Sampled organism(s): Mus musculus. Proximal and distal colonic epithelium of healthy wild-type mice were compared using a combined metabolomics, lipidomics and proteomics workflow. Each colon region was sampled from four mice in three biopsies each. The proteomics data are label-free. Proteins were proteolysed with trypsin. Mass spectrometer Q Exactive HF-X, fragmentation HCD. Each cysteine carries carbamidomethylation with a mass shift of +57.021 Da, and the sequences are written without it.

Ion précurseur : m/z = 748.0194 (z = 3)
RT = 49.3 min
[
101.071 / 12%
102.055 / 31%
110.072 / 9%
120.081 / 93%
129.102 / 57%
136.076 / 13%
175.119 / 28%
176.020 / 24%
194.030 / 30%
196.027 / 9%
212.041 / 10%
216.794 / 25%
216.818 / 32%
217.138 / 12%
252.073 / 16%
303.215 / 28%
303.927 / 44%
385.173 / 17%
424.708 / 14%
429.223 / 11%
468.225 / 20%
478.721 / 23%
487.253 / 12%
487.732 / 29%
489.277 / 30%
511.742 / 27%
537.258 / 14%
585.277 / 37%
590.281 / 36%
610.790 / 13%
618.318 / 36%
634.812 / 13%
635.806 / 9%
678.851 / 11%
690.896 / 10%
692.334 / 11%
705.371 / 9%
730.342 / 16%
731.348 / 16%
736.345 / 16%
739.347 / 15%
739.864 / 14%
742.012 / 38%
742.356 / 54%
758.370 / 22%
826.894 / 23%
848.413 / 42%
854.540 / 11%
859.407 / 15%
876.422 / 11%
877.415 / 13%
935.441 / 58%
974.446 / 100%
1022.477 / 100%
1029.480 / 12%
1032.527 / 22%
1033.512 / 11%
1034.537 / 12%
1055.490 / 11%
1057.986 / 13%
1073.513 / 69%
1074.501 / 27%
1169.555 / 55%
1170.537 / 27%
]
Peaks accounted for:
- y_1 +R, 175.119
- y_2 +K, 303.215
- y_4 +GE, 489.277
- y_5 +E, 618.318
- y_7 +TE, 848.413
- y_7^2, 424.708
- y_8 +S, 935.441
- y_8^2, 468.225
- y_9 +S, 1022.477
- y_9^2, 511.742
- y_10 +F, 1169.555
- y_10^2, 585.277
- y_11^2 +V, 634.812
- y_12^2 +D, 692.334
- y_15^2 +PAT, 826.894
- y_16^2 +T, 877.415
- b_6, 590.281
- b_8 +PA, 758.370
- b_9 +T, 859.407
- b_10 +D, 974.446
- b_10^2, 487.732
- b_11 +V, 1073.513
- b_11^2, 537.258
- b_12^2 +F, 610.790
- y_6-NH3, 730.342
- b_10-H2O^2, 478.721
- b_11-H2O, 1055.490
- b_15-H2O^2, 739.347
- parent-H2O^3, 742.012
- parent-NH3^3, 742.356
- internal-PATD, 385.173
- imm. E, 102.055
- imm. F, 120.081
ID: KGSSETPATDVFSSTEEGEKR
Assignment confidence: near certain, 99%
Competing matches: n/a
PTMs: none; Calculated mass: 2241.0397 Da; Precursor mass error: -1.5 ppm; Intensity explained: 68%; Backbone bonds with an ion: 13 of 20; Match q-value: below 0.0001; Protein's organism: Mus musculus; Order not shown by the fragments: K1-E5, P7-A8, T15-E16, G18-E19